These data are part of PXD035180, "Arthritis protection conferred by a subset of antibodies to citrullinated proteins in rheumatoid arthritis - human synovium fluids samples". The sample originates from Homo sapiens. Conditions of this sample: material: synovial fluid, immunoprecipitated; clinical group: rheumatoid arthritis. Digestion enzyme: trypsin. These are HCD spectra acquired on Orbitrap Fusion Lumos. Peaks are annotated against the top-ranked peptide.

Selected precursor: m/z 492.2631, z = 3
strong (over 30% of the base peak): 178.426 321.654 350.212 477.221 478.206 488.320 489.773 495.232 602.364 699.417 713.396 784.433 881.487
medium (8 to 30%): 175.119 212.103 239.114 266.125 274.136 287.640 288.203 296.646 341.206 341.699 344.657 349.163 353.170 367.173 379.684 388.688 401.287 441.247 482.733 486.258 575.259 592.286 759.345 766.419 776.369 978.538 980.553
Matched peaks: 175.119 is y1 | 212.103 is b2-H2O | 239.114 is b4-H2O 2+ | 266.125 is int HQ | 287.640 is b5-H2O 2+ | 288.203 is y2 | 296.646 is b5 2+ | 341.206 is y6-H2O 2+ | 341.699 is y6-NH3 2+ | 344.657 is b6-NH3 2+ | 349.163 is b3-H2O | 350.212 is y6 2+ | 353.170 is b6 2+ | 367.173 is b3 | 379.684 is b7-H2O 2+ | 388.688 is b7 2+ | 401.287 is y3 | 477.221 is b4-H2O | 478.206 is b4-NH3 | 486.258 is precursor-H2O 3+ | 488.320 is y4 | 495.232 is b4 | 575.259 is b5-NH3 | 592.286 is b5 | 602.364 is y5 | 699.417 is y6 | 759.345 is b7-NH3 | 776.369 is b7 | 980.553 is y9
Call: QTHQPP(+15.99)APNSLIR (confidence 90%)
Molecular formula: C63H103N21O20 | Mass error: -0.9 ppm | Intensity explained: 68% | Backbone bonds with an ion: 10 of 12 | From protein: Complement C1q subcomponent subunit C (C1QC, P02747) | Residues: 127-139 | Protein's organism: Homo sapiens | Residues whose order the peaks leave open: Q1-H3